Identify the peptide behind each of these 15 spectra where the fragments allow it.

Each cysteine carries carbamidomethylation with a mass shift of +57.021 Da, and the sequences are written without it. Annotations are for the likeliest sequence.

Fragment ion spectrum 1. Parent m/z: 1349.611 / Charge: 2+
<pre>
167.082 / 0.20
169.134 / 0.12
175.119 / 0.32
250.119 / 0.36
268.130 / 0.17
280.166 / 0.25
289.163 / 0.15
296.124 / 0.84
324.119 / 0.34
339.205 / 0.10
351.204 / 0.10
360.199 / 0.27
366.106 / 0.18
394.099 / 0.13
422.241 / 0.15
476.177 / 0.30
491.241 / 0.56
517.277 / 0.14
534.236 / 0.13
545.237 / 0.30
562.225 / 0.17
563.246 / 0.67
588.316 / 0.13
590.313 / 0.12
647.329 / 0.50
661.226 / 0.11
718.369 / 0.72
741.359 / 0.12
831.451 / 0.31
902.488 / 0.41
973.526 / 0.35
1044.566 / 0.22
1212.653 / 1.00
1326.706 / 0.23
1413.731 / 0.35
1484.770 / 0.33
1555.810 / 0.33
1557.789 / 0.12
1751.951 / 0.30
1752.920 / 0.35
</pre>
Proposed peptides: no peptide assigned
Precursor neutral mass: 2697.207 Da

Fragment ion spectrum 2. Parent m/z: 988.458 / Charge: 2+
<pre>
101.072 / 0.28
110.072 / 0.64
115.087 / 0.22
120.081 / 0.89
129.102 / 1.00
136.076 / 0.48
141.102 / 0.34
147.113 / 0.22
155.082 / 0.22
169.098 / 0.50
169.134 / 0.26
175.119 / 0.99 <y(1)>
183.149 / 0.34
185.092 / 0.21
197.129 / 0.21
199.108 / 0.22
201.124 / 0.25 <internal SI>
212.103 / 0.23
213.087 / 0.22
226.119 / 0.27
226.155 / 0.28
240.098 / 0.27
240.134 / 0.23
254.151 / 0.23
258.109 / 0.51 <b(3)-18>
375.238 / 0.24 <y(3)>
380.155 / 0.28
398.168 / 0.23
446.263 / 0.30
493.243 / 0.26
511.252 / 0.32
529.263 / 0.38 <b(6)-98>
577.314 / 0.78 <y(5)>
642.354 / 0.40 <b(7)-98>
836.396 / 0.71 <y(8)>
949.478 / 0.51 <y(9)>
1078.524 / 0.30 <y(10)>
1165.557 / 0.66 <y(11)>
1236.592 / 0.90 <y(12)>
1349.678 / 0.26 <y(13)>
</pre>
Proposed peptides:
  SSTLS[+79.9663]ALASELGSDAMSIR: uncertain
  S[+79.9663]STLSALASELGSDAMSIR: outside chance
  SST[+79.9663]LSALASELGSDAMSIR: outside chance
  SS[+79.9663]TLSALASELGSDAMSIR: outside chance
These differ only in where the modification sits.
Precursor neutral mass: 1974.901 Da

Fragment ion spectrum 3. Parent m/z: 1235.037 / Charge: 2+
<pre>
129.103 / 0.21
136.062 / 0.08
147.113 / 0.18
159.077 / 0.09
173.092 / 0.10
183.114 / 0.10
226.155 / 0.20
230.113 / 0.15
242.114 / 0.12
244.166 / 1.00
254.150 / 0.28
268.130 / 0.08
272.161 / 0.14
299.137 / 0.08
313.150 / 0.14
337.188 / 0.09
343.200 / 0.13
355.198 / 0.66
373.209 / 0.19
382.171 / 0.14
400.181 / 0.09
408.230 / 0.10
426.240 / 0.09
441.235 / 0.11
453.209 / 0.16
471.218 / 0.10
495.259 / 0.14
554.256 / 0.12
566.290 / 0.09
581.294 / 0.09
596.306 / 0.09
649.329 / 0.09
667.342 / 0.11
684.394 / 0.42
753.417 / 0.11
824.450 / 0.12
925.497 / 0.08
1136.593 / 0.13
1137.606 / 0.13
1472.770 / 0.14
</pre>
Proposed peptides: no confident match
Precursor neutral mass: 2468.059 Da

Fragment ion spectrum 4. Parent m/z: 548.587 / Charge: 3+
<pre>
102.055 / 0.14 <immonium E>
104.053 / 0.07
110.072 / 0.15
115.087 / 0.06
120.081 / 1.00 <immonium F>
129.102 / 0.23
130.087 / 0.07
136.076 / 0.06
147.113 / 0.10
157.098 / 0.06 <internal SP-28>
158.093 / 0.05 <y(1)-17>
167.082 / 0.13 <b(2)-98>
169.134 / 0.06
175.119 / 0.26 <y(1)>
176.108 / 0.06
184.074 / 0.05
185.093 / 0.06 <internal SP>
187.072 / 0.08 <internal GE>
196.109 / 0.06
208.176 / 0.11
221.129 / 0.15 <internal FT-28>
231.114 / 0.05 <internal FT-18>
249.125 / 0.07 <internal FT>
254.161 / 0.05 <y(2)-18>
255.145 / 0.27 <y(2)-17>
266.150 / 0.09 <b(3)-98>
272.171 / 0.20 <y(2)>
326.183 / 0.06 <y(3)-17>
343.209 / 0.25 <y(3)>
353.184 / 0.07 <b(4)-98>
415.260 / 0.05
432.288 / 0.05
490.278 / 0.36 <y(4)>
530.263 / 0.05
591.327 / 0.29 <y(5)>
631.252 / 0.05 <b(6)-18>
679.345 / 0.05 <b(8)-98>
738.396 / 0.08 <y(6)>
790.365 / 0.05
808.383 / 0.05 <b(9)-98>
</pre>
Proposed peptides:
  S[+79.9663]PVSPTAGEFTFAPR: uncertain
  SPVS[+79.9663]PTAGEFTFAPR: outside chance
These differ only in where the modification sits.
Precursor neutral mass: 1642.739 Da

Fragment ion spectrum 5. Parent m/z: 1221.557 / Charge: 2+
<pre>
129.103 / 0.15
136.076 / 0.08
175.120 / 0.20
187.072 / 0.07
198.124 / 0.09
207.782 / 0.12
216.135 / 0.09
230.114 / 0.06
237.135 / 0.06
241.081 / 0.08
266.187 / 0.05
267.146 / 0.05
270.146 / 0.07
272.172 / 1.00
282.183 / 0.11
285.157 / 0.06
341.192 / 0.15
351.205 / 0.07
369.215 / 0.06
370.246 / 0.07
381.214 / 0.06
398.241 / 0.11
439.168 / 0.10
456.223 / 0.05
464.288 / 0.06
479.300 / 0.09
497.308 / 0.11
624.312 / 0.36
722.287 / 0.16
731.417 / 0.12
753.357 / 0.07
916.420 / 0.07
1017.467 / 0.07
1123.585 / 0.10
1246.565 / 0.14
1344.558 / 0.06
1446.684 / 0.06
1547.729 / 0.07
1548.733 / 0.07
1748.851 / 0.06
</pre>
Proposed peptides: no confident match
Precursor neutral mass: 2441.099 Da

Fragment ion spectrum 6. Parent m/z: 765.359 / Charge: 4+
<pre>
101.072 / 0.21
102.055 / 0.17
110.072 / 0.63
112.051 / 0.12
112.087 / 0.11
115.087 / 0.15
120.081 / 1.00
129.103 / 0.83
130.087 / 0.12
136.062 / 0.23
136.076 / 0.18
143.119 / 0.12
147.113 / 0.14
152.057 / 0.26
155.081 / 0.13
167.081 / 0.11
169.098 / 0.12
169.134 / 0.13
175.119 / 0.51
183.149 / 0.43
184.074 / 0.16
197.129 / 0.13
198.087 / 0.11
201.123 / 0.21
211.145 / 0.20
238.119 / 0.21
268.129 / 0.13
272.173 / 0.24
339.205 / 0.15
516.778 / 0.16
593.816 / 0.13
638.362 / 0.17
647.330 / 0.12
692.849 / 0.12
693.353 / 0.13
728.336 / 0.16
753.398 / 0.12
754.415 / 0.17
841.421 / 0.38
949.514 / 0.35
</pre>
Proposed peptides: unidentified
Precursor neutral mass: 3057.407 Da

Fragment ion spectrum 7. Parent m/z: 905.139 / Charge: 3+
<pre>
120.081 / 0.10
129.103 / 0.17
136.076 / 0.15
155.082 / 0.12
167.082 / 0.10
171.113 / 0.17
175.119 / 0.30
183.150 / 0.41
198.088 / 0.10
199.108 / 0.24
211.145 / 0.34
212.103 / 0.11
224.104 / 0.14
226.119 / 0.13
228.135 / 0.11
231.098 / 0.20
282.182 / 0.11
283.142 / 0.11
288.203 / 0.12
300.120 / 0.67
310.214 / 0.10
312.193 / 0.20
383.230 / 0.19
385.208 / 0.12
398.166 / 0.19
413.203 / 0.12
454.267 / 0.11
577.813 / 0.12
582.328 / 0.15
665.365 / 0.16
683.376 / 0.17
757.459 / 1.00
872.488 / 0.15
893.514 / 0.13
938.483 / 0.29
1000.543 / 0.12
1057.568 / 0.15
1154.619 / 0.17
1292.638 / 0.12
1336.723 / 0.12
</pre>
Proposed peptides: no peptide assigned
Precursor neutral mass: 2712.395 Da

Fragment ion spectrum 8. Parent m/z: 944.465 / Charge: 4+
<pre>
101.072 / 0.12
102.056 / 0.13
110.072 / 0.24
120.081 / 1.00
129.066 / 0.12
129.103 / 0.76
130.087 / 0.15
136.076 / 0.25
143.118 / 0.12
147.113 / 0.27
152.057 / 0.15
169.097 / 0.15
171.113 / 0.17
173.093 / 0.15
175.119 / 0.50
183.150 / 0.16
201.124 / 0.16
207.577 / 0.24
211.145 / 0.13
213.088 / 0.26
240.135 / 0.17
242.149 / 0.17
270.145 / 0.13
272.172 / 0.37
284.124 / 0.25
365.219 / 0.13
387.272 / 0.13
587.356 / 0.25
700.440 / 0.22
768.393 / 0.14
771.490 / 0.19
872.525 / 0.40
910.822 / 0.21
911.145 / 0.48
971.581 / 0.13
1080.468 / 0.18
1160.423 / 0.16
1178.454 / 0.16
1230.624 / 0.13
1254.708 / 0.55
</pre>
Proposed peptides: unidentified
Precursor neutral mass: 3773.831 Da

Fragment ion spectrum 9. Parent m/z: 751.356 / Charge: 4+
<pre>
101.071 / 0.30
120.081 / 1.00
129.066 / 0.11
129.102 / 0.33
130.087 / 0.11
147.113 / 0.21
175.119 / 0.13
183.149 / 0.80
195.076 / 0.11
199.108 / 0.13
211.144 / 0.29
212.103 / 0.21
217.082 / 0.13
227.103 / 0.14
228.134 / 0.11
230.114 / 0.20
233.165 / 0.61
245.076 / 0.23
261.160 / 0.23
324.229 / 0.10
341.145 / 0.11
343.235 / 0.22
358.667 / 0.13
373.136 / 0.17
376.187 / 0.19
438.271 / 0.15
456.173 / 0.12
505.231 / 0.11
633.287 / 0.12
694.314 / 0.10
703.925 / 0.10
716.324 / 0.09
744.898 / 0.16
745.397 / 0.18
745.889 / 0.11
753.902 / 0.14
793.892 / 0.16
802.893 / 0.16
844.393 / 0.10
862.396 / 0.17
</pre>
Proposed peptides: none found
Precursor neutral mass: 3001.395 Da

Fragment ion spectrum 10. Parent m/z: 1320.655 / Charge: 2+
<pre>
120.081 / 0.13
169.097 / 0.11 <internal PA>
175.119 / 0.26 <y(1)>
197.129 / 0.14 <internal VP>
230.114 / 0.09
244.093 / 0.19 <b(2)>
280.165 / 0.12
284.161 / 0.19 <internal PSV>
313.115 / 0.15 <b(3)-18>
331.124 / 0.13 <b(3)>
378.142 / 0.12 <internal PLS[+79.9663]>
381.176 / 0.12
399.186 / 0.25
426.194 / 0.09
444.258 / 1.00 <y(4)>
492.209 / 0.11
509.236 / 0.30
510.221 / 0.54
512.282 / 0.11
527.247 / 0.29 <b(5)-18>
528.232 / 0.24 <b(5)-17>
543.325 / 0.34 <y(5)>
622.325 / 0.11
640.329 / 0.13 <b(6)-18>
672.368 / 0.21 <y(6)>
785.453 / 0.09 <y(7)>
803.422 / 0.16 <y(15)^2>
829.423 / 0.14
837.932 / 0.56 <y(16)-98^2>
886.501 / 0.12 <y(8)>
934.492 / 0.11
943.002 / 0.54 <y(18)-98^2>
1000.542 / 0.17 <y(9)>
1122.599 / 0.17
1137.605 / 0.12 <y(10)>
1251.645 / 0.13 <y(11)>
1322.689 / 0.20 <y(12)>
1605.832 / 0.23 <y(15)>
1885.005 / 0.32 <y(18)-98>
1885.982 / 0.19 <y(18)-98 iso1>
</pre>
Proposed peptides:
  QDSLTIPLS[+79.9663]PSVANHNTIEVPATR: secure
Precursor neutral mass: 2639.295 Da

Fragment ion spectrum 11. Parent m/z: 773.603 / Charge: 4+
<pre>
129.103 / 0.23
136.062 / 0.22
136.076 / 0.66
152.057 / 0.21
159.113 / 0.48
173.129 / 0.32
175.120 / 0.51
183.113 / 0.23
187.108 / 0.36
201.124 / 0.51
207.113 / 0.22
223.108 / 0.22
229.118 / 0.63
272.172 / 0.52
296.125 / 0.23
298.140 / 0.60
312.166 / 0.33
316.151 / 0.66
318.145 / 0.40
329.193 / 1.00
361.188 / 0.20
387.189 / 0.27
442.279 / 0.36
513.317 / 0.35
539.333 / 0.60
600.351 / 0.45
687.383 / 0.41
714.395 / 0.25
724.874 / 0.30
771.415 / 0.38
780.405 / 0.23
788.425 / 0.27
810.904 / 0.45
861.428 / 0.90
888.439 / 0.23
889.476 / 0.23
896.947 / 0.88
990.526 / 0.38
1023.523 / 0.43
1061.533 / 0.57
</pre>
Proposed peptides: not identified
Precursor neutral mass: 3090.383 Da

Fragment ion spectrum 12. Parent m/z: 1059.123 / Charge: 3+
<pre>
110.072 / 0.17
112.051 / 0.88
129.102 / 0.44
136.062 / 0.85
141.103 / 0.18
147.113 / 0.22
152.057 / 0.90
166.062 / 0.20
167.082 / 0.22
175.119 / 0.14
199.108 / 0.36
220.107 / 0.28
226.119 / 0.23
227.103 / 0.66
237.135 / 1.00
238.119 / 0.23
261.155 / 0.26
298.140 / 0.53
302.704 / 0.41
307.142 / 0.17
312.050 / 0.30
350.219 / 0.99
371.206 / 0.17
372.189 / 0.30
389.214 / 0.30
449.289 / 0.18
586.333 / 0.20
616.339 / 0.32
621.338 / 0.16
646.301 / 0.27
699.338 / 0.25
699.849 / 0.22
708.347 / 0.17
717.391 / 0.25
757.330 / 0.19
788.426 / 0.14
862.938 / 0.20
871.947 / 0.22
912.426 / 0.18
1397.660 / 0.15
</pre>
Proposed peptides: none found
Precursor neutral mass: 3174.347 Da

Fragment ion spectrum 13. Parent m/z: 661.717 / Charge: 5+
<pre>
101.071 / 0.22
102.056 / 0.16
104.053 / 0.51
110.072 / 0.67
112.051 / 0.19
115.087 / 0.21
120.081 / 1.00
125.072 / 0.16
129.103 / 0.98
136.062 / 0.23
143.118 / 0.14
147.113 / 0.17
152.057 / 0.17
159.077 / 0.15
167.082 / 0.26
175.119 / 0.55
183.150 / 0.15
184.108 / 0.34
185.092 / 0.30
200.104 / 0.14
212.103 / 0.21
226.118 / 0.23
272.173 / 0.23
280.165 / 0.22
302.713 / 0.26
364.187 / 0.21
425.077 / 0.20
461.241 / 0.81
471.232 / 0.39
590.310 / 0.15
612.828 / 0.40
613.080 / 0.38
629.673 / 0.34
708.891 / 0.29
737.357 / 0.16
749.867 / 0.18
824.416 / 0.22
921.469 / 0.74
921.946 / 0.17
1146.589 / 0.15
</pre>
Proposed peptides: unassigned
Precursor neutral mass: 3303.549 Da

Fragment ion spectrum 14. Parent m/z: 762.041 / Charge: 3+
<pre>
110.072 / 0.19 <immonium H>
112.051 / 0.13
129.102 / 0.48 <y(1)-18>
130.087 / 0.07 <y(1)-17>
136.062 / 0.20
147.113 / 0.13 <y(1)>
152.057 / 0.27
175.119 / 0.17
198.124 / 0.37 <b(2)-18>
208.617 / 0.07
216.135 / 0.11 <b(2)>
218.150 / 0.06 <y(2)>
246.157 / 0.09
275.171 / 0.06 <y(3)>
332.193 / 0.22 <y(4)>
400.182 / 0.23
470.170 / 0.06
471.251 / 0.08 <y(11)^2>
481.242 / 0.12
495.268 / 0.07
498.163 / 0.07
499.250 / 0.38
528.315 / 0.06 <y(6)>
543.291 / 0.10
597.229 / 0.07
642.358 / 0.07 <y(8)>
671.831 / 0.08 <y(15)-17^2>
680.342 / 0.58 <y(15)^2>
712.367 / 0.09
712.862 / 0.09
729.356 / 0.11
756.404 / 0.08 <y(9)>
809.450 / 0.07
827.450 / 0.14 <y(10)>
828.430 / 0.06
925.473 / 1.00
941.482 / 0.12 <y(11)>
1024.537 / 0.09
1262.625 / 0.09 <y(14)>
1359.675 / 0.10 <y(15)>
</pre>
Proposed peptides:
  KSS[+79.9663]VTISAAPPSHNANGGPVGGAK: uncertain
  KSSVTIS[+79.9663]AAPPSHNANGGPVGGAK: outside chance
  KSSVT[+79.9663]ISAAPPSHNANGGPVGGAK: outside chance
  KS[+79.9663]SVTISAAPPSHNANGGPVGGAK: outside chance
These differ only in where the modification sits.
Precursor neutral mass: 2283.101 Da

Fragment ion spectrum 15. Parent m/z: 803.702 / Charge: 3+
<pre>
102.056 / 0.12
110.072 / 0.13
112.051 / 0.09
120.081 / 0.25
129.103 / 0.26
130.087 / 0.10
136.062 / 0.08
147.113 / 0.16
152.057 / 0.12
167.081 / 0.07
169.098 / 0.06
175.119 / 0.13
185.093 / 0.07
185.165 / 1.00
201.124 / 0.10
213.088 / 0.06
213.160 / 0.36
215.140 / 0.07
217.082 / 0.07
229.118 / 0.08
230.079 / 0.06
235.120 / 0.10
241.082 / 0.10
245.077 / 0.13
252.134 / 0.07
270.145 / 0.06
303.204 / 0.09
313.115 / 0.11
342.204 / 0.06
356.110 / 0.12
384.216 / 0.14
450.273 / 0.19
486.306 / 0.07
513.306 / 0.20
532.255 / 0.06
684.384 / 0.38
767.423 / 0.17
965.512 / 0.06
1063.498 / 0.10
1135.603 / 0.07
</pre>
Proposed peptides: unidentified
Precursor neutral mass: 2408.084 Da

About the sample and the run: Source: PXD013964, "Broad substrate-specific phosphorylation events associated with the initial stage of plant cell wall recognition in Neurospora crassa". Organism of origin: Neurospora crassa. MS used: Q Exactive.